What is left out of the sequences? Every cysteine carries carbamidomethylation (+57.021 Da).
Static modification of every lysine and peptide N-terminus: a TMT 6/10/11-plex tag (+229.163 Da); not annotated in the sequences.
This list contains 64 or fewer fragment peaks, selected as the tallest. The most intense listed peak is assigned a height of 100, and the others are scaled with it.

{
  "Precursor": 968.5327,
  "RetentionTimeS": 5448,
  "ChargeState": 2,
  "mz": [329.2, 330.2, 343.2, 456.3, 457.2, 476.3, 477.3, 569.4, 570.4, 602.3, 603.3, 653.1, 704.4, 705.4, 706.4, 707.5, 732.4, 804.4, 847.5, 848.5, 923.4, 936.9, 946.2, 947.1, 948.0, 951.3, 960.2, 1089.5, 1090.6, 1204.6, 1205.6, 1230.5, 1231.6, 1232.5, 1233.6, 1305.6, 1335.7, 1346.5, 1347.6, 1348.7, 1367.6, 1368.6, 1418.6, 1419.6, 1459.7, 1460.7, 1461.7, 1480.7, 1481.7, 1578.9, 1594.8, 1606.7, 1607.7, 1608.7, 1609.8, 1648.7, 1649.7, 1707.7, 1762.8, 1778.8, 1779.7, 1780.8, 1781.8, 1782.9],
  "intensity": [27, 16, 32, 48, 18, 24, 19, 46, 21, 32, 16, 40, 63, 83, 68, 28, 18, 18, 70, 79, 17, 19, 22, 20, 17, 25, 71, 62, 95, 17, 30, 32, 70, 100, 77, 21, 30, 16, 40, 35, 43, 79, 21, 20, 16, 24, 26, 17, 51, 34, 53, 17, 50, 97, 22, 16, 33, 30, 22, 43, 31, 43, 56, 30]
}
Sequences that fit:
1. LLIYDASSLESGVPSR [fairly high]
PTMs: only the fixed ones
Formula: C83[13C]4H143N20[15N]O28
Calculated monoisotopic mass: 1935.0516 Da
Backbone bonds with an ion: 7 of 15
Protein match: Immunoglobulin kappa variable 1D-13 (IGKV1D-13, A0A0B4J2D9)
Protein's organism: Homo sapiens
Matched peaks:
mz,ion
343.2,b(1)
456.3,b(2)
457.2,b(2) 13C
569.4,b(3)
570.4,b(3) 13C
602.3,y(6)
603.3,y(6) 13C
732.4,b(4)
847.5,b(5)
1089.5,y(11)
1204.6,y(12)
1205.6,b(9)
1367.6,y(13)
1460.7,b(12)-H2O
1480.7,y(14)

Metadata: The sample is from Homo sapiens. Experimental condition: material: bronchoalveolar lavage fluid supernatant; mixed groups: active TB pretreatment and end of treatment in one TMT set; extract: albumin and IgG depleted, C18 StageTip fractionated peptides; fraction: fraction 6. Enzymatic digestion was performed using trypsin. MS/MS on Orbitrap Fusion Lumos, fragmentation by CID. Fragment m/z values are accurate only to about 0.5.